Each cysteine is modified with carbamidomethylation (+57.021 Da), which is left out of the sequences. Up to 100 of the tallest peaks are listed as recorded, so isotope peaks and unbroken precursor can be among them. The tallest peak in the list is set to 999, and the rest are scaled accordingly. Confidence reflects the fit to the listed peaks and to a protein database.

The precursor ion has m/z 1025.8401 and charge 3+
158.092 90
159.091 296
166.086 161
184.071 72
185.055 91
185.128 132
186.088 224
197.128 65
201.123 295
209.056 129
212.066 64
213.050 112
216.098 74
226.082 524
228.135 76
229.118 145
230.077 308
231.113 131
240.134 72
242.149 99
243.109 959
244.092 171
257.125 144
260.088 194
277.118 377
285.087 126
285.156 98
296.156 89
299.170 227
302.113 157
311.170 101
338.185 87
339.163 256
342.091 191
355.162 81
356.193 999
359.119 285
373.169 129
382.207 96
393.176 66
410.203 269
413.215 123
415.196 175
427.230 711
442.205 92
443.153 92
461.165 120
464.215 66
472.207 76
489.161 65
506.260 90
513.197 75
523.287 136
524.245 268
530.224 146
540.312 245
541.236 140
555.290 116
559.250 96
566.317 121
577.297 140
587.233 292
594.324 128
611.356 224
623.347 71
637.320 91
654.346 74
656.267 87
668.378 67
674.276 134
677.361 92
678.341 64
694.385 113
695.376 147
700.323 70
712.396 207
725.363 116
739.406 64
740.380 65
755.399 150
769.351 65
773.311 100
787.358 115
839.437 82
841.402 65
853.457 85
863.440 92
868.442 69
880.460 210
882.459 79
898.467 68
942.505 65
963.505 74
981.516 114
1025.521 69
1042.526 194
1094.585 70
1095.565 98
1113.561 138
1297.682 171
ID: NQLALATWTIQGVANALSGDIWDIDNEF
Reliability: 90%
Formula: C138H207N35O45
Calculated monoisotopic mass: 3074.4985 Da
Intensity explained: 62%
Backbone bonds with an ion: 9 of 27
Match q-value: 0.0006
Order taken from the database: N1-Q2, T9-G12, V13-E27
Peak assignments: 166.086 (y_1), 243.109 (b_2), 356.193 (b_3), 427.230 (b_4), 540.312 (b_5), 611.356 (b_6), 712.396 (b_7), 898.467 (b_8), 1297.682 (b_12), 277.118 (y_2-H2O), 226.082 (b_2-NH3), 338.185 (b_3-H2O), 339.163 (b_3-NH3), 410.203 (b_4-NH3), 523.287 (b_5-NH3), 594.324 (b_6-NH3), 694.385 (b_7-H2O), 695.376 (b_7-NH3), 880.460 (b_8-H2O), 981.516 (b_9-H2O), 1094.585 (b_10-H2O), 1095.565 (b_10-NH3), 158.092 (internal-QG-CO), 185.128 (internal-LA), 186.088 (internal-QG), 201.123 (internal-LS), 216.098 (internal-NE-CO), 228.135 (internal-GVA), 229.118 (internal-DI), 230.077 (internal-DN), 242.149 (internal-QL), 244.092 (internal-NE), 257.125 (internal-ANA), 260.088 (internal-SGD), 285.156 (internal-QGV), 299.170 (internal-IQG), 302.113 (internal-WD), 359.119 (internal-DNE), 373.169 (internal-LSGD), 415.196 (internal-DIW), 530.224 (internal-DIWD), 159.091 (immonium W)

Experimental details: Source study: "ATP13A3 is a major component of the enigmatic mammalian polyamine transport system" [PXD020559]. The sample material stems from Cricetulus griseus. Experimental condition: strain: CHO cells; material: cells; extract: membrane fraction. The protease here was trypsin. Which instrument? Q Exactive HF. Peaks come from MaxQuant's processed lists, in which most multiply charged fragments are given as 1+.